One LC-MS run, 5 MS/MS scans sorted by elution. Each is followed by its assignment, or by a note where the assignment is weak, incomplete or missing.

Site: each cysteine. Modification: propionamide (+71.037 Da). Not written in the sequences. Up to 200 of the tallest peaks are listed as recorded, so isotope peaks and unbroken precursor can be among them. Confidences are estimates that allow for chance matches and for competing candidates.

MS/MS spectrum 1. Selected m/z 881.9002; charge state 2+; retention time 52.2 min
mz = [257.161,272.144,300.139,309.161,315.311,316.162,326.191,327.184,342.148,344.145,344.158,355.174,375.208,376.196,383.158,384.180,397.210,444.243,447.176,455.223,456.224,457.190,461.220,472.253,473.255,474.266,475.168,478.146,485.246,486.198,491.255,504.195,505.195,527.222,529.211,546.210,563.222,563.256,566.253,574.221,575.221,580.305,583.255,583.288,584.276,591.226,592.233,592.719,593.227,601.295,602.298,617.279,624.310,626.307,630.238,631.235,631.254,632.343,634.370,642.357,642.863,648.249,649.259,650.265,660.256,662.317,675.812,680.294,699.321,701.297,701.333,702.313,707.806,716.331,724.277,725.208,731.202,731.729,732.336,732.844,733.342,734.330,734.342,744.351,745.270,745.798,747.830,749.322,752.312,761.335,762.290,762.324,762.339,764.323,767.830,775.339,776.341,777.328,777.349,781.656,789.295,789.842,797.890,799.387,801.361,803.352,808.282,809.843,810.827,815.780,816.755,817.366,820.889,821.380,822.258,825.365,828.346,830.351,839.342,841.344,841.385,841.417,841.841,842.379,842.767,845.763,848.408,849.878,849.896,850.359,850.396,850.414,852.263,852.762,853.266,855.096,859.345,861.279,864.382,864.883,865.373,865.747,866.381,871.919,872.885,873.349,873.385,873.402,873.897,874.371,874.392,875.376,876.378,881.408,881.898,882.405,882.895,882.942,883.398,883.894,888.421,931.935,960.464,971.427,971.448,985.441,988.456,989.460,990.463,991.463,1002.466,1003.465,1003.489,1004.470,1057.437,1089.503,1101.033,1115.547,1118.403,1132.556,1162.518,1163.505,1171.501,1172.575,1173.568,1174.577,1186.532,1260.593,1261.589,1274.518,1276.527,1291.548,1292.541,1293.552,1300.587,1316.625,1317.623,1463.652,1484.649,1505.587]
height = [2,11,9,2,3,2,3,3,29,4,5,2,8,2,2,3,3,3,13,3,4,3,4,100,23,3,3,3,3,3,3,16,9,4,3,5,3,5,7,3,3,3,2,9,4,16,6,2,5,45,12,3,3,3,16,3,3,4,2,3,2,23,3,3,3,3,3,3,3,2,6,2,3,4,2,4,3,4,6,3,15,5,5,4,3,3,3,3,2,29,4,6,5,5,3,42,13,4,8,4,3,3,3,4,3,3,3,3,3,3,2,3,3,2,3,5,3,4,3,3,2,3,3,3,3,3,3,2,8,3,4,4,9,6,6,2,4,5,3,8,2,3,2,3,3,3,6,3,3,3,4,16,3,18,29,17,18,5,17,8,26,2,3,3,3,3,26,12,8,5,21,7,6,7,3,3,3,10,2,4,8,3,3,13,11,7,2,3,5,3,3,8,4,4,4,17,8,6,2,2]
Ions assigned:
y4: 472.253
y5 +E: 601.295
y6 +C: 775.339
y7 +L: 888.421
y8 +N: 1002.466
y9 +L: 1115.547
y10 +G: 1172.575
y12 +GS: 1316.625
b3 +[Formyl]-LCM: 447.176
b4 +G: 504.195
b5 +S: 591.226
b6 +G: 648.249
b7 +L: 761.335
b8 +N: 875.376
b9 +L: 988.456
b10 +C: 1162.518
b11 +E: 1291.548
y4-NH3: 455.223
y5-H2O: 583.288
y5-NH3: 584.276
y8-NH3: 985.441
b6-H2O: 630.238
b9-NH3: 971.427
b11-NH3: 1274.518
b13-H2O: 1484.649
a7: 733.342
a9: 960.464
prec-H2O^2: 872.885
prec-NH3^2: 873.385
prec^2: 881.898
y4 iso1: 473.255
b4 iso1: 505.195
b5 iso1: 592.233
y5 iso1: 602.298
a7 iso1: 734.342
b7 iso1: 762.339
y6 iso1: 776.341
y6 iso2: 777.349
b8 iso1: 876.378
prec^2 iso1: 882.405
b9 iso1: 989.460
b9 iso2: 990.463
b9 iso3: 991.463
y8 iso1: 1003.465
y8 iso2: 1004.470
b11 iso1: 1292.541
b11 iso2: 1293.552
y12 iso1: 1317.623
Shortlist:
* [Formyl]-LCMGSGLNLCEPNNK	very likely
Intensity explained: 52%
Bonds covered: 9 of 14
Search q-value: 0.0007
Protein match: Serotransferrin (TF, P02787)

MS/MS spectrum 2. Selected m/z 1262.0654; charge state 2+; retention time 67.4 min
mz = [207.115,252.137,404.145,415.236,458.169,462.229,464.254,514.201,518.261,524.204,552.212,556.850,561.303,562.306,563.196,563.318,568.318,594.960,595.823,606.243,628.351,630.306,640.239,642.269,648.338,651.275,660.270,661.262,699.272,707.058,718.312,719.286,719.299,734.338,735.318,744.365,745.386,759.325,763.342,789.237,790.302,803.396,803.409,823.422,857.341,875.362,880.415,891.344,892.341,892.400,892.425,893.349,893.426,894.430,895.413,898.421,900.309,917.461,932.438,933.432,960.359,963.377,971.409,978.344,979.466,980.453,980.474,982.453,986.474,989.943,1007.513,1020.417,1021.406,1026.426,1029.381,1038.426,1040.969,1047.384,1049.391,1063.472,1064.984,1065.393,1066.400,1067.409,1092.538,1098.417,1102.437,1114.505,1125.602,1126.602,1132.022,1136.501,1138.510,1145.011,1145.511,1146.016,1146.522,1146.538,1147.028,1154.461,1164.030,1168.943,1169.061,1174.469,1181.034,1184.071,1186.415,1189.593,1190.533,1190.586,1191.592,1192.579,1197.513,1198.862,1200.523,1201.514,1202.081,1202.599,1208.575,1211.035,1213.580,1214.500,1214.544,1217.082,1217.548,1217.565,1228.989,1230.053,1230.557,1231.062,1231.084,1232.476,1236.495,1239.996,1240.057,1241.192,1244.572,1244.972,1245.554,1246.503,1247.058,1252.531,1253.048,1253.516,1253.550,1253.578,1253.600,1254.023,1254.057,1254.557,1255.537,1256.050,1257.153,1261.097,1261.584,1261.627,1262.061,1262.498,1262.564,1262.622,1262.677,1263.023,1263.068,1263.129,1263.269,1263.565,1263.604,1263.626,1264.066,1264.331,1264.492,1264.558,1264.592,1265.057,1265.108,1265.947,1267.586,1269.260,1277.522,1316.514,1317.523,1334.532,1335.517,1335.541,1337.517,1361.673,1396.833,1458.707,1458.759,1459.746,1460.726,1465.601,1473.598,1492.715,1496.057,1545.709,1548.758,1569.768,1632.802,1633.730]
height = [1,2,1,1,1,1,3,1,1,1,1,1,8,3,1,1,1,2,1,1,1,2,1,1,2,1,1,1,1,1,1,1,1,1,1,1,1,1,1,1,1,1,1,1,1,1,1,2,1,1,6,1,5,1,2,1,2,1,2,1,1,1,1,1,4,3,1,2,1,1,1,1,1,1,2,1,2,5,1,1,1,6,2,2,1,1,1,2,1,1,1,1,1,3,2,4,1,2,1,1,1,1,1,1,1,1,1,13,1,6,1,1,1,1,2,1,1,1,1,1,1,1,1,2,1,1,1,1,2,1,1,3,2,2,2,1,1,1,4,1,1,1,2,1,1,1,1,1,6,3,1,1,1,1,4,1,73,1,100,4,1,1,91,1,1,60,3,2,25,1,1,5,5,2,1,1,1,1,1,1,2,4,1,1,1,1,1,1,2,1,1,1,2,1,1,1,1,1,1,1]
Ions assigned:
y4: 464.254
y5 +P: 561.303
y6 +S: 648.338
y8 +PM[Oxidation]: 892.425
y9 +S: 979.466
y10 +L: 1092.538
y11 +P: 1189.593
y13 +TA: 1361.673
y14 +P: 1458.759
y16 +SS: 1632.802
y18^2 +GC: 932.438
y19^2 +N[Deamidated]: 989.943
y20^2 +F: 1063.472
y21^2 +Y: 1145.011
b5: 660.270
b7 +GC: 891.344
b9 +SS: 1065.393
b12 +PTA: 1334.532
y11-CH4SO: 1125.602
y17-NH3^2: 895.413
y21-NH3^2: 1136.501
b5-H2O: 642.269
b6-H2O: 699.272
b8-H2O: 960.359
b9-H2O: 1047.384
b12-H2O: 1316.514
b12-NH3: 1317.523
a2: 207.115
prec-NH3^2: 1253.578
prec^2: 1262.061
int. PPG: 252.137
y5 iso1: 562.306
b7 iso1: 892.341
b7 iso2: 893.349
y8 iso1: 893.426
y8 iso2: 894.430
y9 iso1: 980.474
b9 iso1: 1066.400
b9 iso2: 1067.409
y11-CH4SO iso1: 1126.602
y21^2 iso1: 1145.511
y21^2 iso2: 1146.016
y21^2 iso3: 1146.522
y11 iso1: 1190.586
y11 iso2: 1191.592
prec^2 iso1: 1262.564
b12 iso1: 1335.541
Shortlist:
* YAYFN[Deamidated]GCSSPTAPLSPM[Oxidation]SPPGYK	very likely
* YAYFN[Deamidated]GCSSPTAPLSP[Oxidation]MSPPGYK	long shot
The fragments leave the site open.
Intensity explained: 43%
Bonds covered: 14 of 22
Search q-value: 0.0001
Protein match: Gap junction alpha-1 protein (GJA1, P17302)

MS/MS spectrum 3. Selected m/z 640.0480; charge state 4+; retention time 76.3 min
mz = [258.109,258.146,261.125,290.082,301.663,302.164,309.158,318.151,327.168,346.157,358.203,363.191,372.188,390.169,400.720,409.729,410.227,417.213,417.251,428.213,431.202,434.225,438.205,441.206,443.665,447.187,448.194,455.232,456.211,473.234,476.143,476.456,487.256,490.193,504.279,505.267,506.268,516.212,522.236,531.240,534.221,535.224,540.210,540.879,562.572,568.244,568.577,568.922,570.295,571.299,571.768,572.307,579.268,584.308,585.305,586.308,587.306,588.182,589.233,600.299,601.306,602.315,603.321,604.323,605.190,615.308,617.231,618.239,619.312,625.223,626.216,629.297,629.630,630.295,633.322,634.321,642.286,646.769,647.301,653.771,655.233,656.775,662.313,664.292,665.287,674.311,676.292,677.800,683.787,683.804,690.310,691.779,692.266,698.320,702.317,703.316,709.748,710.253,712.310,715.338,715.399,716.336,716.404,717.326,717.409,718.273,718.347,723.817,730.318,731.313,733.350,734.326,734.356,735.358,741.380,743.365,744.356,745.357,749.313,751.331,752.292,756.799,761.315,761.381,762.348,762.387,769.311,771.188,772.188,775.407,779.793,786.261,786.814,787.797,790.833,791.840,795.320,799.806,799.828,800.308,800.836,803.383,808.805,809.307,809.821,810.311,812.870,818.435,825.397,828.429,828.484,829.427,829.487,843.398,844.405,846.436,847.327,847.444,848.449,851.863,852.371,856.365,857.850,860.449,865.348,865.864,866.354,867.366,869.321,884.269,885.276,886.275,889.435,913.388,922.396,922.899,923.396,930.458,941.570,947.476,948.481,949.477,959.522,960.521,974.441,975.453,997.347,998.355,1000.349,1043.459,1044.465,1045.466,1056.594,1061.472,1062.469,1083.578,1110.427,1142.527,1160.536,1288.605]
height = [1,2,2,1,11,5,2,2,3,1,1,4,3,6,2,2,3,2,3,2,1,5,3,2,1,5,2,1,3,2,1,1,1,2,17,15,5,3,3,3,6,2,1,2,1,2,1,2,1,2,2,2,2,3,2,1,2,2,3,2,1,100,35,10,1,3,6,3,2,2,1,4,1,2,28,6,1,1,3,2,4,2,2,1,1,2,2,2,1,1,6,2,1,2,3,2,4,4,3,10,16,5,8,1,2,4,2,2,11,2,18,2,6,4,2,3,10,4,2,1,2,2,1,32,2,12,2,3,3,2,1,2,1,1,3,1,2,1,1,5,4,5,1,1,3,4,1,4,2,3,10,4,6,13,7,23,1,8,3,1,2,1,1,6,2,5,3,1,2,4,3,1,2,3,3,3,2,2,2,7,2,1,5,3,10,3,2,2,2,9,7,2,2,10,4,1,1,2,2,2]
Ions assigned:
y3 +SEK: 363.191
y4 +A: 434.225
y5 +A: 505.267
y6 +P: 602.315
y6^2: 301.663
y7 +I: 715.399
y7^2: 358.203
y8 +L: 828.484
y9 +I: 941.570
y10 +D: 1056.594
y14^2: 799.828
b7: 733.350
b8 +I: 846.436
b9 +L: 959.522
b14^2: 808.805
b15^2 +I: 865.348
y2-H2O: 258.146
y5-H2O: 487.256
y6-H2O: 584.308
y14-H2O^2: 790.833
b6-NH3: 629.297
b7-H2O: 715.338
b8-H2O: 828.429
b14-H2O^2: 799.806
b16-NH3^2: 913.388
int. PY: 261.125
int. DC: 290.082
int. PAAS: 327.168
int. PYE: 390.169
int. PYEG: 447.187
int. PAASE: 456.211
int. ADCD: 476.143
int. PYEGS: 534.221
int. PYEGSI: 647.301
y6^2 iso1: 302.164
int. PYEG iso1: 448.194
y5 iso1: 506.268
int. PYEGS iso1: 535.224
y6 iso1: 603.321
y6 iso2: 604.323
b6-NH3 iso1: 630.295
b7-H2O iso1: 716.336
y7 iso1: 716.404
y7 iso2: 717.409
b7 iso1: 734.356
b7 iso2: 735.358
b14^2 iso1: 809.307
y8 iso1: 829.487
b8 iso1: 847.444
b8 iso2: 848.449
b9 iso1: 960.521
Shortlist:
* AKPYEGSILEADCDILIPAASEK plus an iron(III) ion in place of three protons (+52.911 Da), site not determined	toss-up

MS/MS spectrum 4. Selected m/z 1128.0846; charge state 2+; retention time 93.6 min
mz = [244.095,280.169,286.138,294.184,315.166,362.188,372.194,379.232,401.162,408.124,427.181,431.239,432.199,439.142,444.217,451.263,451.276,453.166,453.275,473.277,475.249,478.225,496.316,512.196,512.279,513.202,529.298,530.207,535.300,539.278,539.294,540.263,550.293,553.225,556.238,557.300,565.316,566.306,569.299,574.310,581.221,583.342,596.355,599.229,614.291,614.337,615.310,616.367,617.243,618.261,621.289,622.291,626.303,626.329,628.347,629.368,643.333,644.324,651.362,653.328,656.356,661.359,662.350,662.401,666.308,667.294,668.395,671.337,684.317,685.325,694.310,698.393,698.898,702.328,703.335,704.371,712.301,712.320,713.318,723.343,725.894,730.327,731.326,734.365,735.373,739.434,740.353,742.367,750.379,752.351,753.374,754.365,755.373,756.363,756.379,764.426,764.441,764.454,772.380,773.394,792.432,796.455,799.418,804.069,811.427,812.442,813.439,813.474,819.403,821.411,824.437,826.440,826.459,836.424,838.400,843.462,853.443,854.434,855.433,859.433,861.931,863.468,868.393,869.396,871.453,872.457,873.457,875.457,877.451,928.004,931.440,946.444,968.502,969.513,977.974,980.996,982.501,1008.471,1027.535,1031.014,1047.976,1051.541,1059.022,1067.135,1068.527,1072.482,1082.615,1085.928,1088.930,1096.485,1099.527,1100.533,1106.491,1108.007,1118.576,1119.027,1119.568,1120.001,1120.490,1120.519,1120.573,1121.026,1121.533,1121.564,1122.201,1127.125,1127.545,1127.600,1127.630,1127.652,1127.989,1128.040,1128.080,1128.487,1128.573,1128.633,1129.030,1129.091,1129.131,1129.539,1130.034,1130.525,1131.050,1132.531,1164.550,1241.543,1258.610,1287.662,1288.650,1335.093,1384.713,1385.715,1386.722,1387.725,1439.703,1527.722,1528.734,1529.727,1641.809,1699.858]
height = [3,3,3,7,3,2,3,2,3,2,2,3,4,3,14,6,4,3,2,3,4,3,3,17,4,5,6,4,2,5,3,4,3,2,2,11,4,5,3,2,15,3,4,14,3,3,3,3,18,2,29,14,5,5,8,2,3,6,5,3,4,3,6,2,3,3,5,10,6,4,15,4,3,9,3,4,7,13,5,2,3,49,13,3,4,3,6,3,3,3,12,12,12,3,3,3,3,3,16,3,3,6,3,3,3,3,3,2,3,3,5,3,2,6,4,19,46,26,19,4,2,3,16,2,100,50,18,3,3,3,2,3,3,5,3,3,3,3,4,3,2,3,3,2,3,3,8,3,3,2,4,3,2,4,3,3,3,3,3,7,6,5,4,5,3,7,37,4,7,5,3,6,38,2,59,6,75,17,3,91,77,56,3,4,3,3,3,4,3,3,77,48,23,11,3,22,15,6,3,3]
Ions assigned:
y2 +FK: 294.184
y5 +PDD: 621.289
y6 +L: 734.365
y11: 1287.662
y12 +P: 1384.713
b3 +SIN: 315.166
b4 +E: 444.217
b5 +L: 557.300
b6 +S: 644.324
b7 +Q: 772.380
b8 +V: 871.453
b9 +P: 968.502
b4-NH3: 427.181
b5-H2O: 539.278
b5-NH3: 540.263
b6-H2O: 626.303
b7-H2O: 754.365
b8-H2O: 853.443
b8-NH3: 854.434
a5: 529.298
prec-NH3^2: 1119.568
prec^2: 1128.080
int. NE: 244.095
int. VM[Oxidation]LL: 473.277
y5 iso1: 622.291
b8-NH3 iso1: 855.433
b8 iso1: 872.457
b8 iso2: 873.457
prec^2 iso1: 1128.573
y12 iso1: 1385.715
y12 iso2: 1386.722
y12 iso3: 1387.725
Shortlist:
* SINELSQVPPPVM[Oxidation]LLPDDFK	very likely
Intensity explained: 37%
Bonds covered: 10 of 19
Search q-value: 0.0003
Protein match: Phosphatidylinositol 5-phosphate 4-kinase type-2 gamma (PIP4K2C, Q8TBX8)
Termini: one end was not made by the enzyme

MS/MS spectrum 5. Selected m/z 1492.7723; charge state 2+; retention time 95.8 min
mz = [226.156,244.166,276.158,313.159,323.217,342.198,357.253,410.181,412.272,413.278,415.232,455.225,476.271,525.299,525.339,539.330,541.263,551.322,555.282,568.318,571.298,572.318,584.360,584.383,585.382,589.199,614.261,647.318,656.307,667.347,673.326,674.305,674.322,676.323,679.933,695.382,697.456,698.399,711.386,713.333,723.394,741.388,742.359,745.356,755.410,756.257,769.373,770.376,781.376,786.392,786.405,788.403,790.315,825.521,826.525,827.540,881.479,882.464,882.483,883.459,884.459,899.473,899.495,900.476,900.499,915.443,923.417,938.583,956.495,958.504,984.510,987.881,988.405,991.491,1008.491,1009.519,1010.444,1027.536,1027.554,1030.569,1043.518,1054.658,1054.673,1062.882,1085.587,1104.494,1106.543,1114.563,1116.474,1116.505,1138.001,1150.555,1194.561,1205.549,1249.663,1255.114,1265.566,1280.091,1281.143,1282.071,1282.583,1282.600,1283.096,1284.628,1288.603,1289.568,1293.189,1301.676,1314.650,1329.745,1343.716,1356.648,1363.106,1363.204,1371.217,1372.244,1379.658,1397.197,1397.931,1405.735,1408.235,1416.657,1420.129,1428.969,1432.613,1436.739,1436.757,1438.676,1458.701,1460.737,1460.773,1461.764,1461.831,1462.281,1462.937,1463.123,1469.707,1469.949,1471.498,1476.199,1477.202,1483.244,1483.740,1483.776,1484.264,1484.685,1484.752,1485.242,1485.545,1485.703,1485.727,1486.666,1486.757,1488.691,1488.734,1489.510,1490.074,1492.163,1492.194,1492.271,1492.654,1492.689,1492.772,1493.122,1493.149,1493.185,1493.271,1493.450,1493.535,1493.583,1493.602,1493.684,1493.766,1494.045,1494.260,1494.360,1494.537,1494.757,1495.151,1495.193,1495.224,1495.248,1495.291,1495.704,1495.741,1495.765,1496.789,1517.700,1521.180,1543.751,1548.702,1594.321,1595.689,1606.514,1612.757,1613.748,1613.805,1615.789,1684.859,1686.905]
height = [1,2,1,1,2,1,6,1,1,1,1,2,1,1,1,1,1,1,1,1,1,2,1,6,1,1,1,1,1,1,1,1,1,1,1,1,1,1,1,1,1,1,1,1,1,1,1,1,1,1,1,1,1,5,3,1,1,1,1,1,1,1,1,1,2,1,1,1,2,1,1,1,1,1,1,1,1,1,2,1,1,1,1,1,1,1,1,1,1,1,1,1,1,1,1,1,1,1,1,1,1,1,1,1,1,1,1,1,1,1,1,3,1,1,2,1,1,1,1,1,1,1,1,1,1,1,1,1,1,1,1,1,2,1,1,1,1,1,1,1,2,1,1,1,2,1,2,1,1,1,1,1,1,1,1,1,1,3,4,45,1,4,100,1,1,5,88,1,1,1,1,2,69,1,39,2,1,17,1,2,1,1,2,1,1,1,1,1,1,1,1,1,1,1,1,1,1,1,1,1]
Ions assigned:
y2 +PK: 244.166
y3 +L: 357.253
y5 +QV: 584.383
y6 +I: 697.456
y8 +GA: 825.521
y15: 1684.859
y20^2: 1043.518
y24^2: 1249.663
y25^2 +S: 1293.189
y27^2 +GV: 1371.217
b7: 673.326
b8 +L: 786.405
b9 +L: 899.473
b10 +G: 956.495
b11 +A: 1027.536
b12 +S: 1114.563
b16: 1543.751
y2-H2O: 226.156
b8-NH3: 769.373
b9-H2O: 881.479
b9-NH3: 882.464
b11-H2O: 1009.519
b14-H2O: 1282.600
prec-CH4SO^2: 1460.773
prec-H2O^2: 1483.776
prec-NH3^2: 1484.264
prec^2: 1492.772
int. SVLL: 413.278
y5 iso1: 585.382
y8 iso1: 826.525
b9 iso1: 900.476
Shortlist:
* NEGVSSVLLGASN[Deamidated]ADQLM[Oxidation]ENIGAIQVLPK	long shot
* NEGVSSVLLGASNADQLM[Oxidation]EN[Deamidated]IGAIQVLPK	long shot
* NEGVSSVLLGASNADQLM[Oxidation]ENIGAIQVLPK via the M+1 peak	long shot
* NEGVSSVLLGASNADQ[Deamidated]LM[Oxidation]ENIGAIQVLPK	long shot
Protein match: Voltage-gated potassium channel subunit beta-2 (KCNAB2, Q13303)

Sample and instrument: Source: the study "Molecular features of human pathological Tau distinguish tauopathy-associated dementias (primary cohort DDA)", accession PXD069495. Taxonomy: Homo sapiens. Experimental condition: material: cerebral cortex; clinical group: chronic traumatic encephalopathy; extract: sarkosyl-insoluble fraction. The proteins underwent trypsin digestion. Mass spectrometer: timsTOF Pro.